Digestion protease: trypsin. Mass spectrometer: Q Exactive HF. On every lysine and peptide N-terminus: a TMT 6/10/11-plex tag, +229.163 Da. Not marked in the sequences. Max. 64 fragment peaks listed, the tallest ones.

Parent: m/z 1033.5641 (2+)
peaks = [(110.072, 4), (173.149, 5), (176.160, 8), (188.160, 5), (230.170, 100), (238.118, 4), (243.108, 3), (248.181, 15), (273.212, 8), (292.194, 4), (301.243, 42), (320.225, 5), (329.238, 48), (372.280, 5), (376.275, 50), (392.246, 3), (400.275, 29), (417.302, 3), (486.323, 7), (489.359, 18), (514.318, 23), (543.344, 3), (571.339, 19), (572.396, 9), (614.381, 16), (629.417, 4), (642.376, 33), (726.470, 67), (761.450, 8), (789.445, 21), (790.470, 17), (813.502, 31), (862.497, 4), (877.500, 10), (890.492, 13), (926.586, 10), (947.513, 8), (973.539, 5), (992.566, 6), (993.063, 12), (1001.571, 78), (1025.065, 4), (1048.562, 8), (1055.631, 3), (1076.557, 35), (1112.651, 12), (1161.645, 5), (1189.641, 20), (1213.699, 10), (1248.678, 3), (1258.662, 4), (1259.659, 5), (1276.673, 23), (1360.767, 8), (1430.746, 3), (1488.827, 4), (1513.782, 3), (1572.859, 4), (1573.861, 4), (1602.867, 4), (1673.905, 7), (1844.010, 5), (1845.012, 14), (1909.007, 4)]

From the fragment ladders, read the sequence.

At charge 2+, a precursor m/z of 1033.5641 gives a neutral mass of 2065.114 Da.

Here is the y series, read from the C-terminus and starting from water plus a proton (19.018):
y1 376.275: +357.257 = K(+229.16)
y2 489.359: +113.084 = L/I
y ion 790.470: +301.111 = a gap that fits D + W (order open)
y ion 877.500: +87.030 = S
What is left from the last y ion to MH+: 1188.62 = a gap (residues unknown)

b ladder from the N-terminus, baseline proton = 1.007:
b1 329.238: +328.231 = V with the terminal +229.16
b2 400.275: +71.037 = A
b3 514.318: +114.043 = N
b4 571.339: +57.021 = G
b5 642.376: +71.037 = A
b6 789.445: +147.069 = F
b7 890.492: +101.047 = T
b8 947.513: +57.021 = G
b9 1076.557: +129.044 = E
b10 1189.641: +113.084 = L/I
b11 1276.673: +87.032 = S
b13 1430.746: +154.073 = a gap that fits G + P (order open)
Final b -> MH+ less water: 617.36 = a gap (residues unknown)

Given the precursor mass, the b ion at 1430.746 and the y ion at 489.359 break bonds that are 147.02 apart: M(+15.99)

What the steps support is VANGAFTGELS<154.073>M(+15.99)LK; they leave the rest open. Leu and Ile weigh the same, so both are written L.

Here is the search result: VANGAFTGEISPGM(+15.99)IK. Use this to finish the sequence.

Gap 154.073 -> PG (154.074)
Calculated mass 2065.128 Da; observed 2065.114 Da.

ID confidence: 0.99
Interpreted peaks: 376.275 y1, 489.359 y2, 790.470 y5, 877.500 y6, 329.238 b1, 400.275 b2, 514.318 b3, 571.339 b4, 642.376 b5, 789.445 b6, 890.492 b7, 947.513 b8, 1076.557 b9, 1189.641 b10, 1276.673 b11, 1430.746 b13, 572.396 y3-CH4SO, 629.417 y4-CH4SO, 726.470 y5-CH4SO, 813.502 y6-CH4SO, 926.586 y7-CH4SO, 1055.631 y8-CH4SO, 1112.651 y9-CH4SO, 1213.699 y10-CH4SO, 1360.767 y11-CH4SO, 1488.827 y13-CH4SO, 1602.867 y14-CH4SO, 1673.905 y15-CH4SO, 1258.662 b11-H2O, 1513.782 b14-CH4SO, 301.243 a1, 372.280 a2, 486.323 a3, 543.344 a4, 614.381 a5, 761.450 a6, 862.497 a7, 1048.562 a9, 1161.645 a10, 1248.678 a11, 1001.571 precursor-CH4SO^2+, 1025.065 precursor-NH3^2+, 243.108 internal ANG, 230.170 intact tag, 1259.659 b11-H2O 13C